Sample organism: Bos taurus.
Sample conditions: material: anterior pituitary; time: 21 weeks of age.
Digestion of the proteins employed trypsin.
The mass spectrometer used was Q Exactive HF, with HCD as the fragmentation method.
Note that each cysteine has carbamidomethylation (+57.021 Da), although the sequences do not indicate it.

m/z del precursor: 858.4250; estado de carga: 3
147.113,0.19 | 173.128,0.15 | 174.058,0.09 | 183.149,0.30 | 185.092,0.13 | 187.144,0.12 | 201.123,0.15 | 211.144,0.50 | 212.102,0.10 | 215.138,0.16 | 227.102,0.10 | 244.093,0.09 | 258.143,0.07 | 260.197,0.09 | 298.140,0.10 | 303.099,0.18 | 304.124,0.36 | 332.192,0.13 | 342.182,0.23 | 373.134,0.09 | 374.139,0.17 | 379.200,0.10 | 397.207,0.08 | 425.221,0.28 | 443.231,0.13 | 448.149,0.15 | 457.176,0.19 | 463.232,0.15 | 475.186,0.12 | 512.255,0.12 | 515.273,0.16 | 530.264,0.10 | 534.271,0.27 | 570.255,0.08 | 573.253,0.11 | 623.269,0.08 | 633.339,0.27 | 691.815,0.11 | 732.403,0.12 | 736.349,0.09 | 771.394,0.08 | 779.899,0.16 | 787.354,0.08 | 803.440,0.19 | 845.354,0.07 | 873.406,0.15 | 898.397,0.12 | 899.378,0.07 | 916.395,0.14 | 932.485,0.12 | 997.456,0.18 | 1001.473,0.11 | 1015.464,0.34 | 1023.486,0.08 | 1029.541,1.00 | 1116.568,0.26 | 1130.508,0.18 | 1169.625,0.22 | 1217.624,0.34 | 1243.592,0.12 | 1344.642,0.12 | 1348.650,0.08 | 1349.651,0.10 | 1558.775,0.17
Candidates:
1) SLQDEGQSAVPLMTSPEAVVAMGQK (0.99)
Mass error: +0.7 ppm
Share of listed intensity explained: 66%
Bonds covered: 17 of 24
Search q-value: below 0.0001
Protein: Microtubule-associated protein 4 (MAP4, P36225)
Neutral mass: 2572.253 Da
Stretches of unproven order: S1-L2, Q3-E5, G6-S8, P11-L12, G23-Q24
Labelled peaks: y1 = 147.113; a2 = 173.128; int(PL-CO) = 183.149; int(SP) = 185.092; b2 = 201.123; int(PL) = 211.144; int(PE) = 227.102; int(QD) = 244.093; y2-NH3 = 258.143; int(PEA) = 298.140; y3 = 332.192; int(PLM) = 342.182; int(QDE) = 373.134; int(PEAV) = 397.207; int(PLMT) = 443.231; y4 = 463.232; y10^2+ = 515.273; int(PLMTS) = 530.264; y5 = 534.271; b5 = 573.253; y6 = 633.339; y7 = 732.403; y15-NH3^2+ = 771.394; y15^2+ = 779.899; y8 = 803.440; b8 = 845.354; b9-H2O = 898.397; b9-NH3 = 899.378; b9 = 916.395; y9 = 932.485; b10-H2O = 997.456; b10 = 1015.464; y10 = 1029.541; y11 = 1116.568; y12 = 1217.624; y13 = 1348.650; y13 iso1 = 1349.651; y15 = 1558.775